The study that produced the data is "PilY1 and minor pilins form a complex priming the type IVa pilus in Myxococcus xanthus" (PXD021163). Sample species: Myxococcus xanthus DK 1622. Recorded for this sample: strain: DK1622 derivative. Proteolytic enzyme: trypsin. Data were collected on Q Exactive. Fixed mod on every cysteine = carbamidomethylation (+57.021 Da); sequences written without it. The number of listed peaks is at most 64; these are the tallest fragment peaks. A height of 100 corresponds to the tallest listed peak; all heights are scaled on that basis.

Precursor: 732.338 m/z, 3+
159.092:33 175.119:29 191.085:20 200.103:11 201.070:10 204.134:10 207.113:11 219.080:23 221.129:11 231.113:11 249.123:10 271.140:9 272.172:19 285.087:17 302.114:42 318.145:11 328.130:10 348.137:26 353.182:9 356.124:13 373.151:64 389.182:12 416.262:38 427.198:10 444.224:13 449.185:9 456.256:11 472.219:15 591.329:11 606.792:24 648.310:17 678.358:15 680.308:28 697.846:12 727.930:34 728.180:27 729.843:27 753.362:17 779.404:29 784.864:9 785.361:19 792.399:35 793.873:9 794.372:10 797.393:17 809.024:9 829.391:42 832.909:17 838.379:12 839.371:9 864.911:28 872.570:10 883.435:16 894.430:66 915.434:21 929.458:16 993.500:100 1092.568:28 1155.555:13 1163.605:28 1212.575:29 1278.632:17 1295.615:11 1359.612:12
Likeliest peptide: MSFTAAQVM[Oxidation]GPEHGGFDGALR
Match probability: 99%
Formula: C94H143N27O30S2
Share of listed intensity explained: 48%
Protein's organism: Myxococcus xanthus
Observed mass: 2193.992 Da
Order not shown by the fragments: M1-S2, P11-E12, F16-D17, G18-L20
Marked peaks: 175.12 y1, 191.09 a2, 201.07 b2-H2O, 219.08 b2, 271.14 int. AAQ, 302.11 int. M[Oxidation]GP, 348.14 b3-H2O, 416.26 y4, 449.19 b4-H2O, 606.79 y12++, 648.31 y13-CH4SO++, 678.36 y6, 680.31 y13++, 697.85 y14-CH4SO++, 729.84 y14++, 784.86 y15-H2O++, 785.36 y15-NH3++, 792.40 y8, 793.87 y15++, 794.37 y15++ isotope, 797.39 y16-CH4SO++, 829.39 y16++, 832.91 y17-CH4SO++, 864.91 y17++, 883.44 y18-CH4SO++, 915.43 y18++, 929.46 y9, 1155.56 y11, 1212.58 y12, 1295.62 y13-CH4SO, 1359.61 y13